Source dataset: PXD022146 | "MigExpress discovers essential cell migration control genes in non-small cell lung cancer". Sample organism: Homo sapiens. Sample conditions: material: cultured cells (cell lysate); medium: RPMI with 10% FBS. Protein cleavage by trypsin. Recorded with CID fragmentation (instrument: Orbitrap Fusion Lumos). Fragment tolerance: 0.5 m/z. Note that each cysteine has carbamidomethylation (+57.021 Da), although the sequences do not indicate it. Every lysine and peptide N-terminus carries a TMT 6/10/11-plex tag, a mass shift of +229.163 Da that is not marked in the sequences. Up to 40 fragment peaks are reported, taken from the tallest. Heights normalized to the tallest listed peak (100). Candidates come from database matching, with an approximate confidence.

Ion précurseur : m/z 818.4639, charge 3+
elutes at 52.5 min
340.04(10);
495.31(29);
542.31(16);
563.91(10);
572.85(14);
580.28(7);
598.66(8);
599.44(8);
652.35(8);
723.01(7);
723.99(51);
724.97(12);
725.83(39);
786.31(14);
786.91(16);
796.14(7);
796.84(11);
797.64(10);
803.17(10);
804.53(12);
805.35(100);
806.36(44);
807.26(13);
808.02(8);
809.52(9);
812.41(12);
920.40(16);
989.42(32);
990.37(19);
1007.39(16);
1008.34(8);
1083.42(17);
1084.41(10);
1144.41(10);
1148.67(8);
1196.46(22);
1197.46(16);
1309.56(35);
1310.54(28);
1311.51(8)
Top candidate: LSYLDVYLIHW(ox)PQGFK
ID confidence: 0.40
Runners-up: none in contention
Precursor neutral mass: 2452.370 Da
Fragment ions:
340.04(10) ?;
495.31(29) ?;
542.31(16) b7++;
563.91(10) ?;
572.85(14) y7++;
580.28(7) y3;
598.66(8) b8++;
599.44(8) ?;
652.35(8) ?;
723.01(7) ?;
723.99(51) b10++;
724.97(12) ?;
725.83(39) ?;
786.31(14) ?;
786.91(16) ?;
796.14(7) ?;
796.84(11) ?;
797.64(10) ?;
803.17(10) ?;
804.53(12) ?;
805.35(100) y5;
806.36(44) y5 iso1;
807.26(13) ?;
808.02(8) ?;
809.52(9) ?;
812.41(12) p-H2O+++;
920.40(16) b6;
989.42(32) y6-H2O;
990.37(19) ?;
1007.39(16) y6;
1008.34(8) y6 iso1;
1083.42(17) b7;
1084.41(10) b7 iso1;
1144.41(10) y7;
1148.67(8) ?;
1196.46(22) b8;
1197.46(16) b8 iso1;
1309.56(35) b9;
1310.54(28) b9 iso1;
1311.51(8) ?